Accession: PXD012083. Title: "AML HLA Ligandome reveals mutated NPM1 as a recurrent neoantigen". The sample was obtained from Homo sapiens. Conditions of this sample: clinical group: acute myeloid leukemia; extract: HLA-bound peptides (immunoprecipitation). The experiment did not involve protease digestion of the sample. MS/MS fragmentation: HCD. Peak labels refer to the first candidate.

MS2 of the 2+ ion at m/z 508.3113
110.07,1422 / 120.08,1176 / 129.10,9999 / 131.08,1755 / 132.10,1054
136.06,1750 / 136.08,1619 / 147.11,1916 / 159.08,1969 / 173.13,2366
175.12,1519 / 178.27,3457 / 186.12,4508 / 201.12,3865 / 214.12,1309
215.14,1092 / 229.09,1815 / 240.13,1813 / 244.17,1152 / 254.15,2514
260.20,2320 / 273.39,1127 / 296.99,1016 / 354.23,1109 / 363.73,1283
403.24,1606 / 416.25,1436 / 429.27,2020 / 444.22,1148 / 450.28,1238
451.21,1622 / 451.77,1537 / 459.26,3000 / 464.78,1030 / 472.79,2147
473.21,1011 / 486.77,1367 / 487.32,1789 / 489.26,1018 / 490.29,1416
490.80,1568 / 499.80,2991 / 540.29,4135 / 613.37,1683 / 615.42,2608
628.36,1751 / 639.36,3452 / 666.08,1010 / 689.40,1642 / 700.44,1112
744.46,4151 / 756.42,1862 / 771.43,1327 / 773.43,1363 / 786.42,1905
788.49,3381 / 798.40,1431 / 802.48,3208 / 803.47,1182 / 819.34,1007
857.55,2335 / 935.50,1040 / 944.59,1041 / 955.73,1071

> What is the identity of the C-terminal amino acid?
Leucine or isoleucine [L/I].

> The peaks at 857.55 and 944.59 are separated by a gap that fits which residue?
Between the peaks lies a gap of 87.04, matching serine (S), for which the residue mass is 87.03.

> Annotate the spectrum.
132.10 = y1+; 260.20 = y2+; 487.32 = y4+; 244.17 = y4++; 615.42 = y5+; 744.46 = y6+; 857.55 = y7+; 429.27 = y7++; 944.59 = y8+; 472.79 = y8++; 159.08 = b2+; 628.36 = b6+; 756.42 = b7+; 363.73 = y6-H2O++; 254.15 = b3-H2O+; 131.08 = a2+; 499.80 = parent-NH3++

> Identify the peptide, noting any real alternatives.
ASLEKVQKL
Probability: 0.99

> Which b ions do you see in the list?
b2, b6 and b7.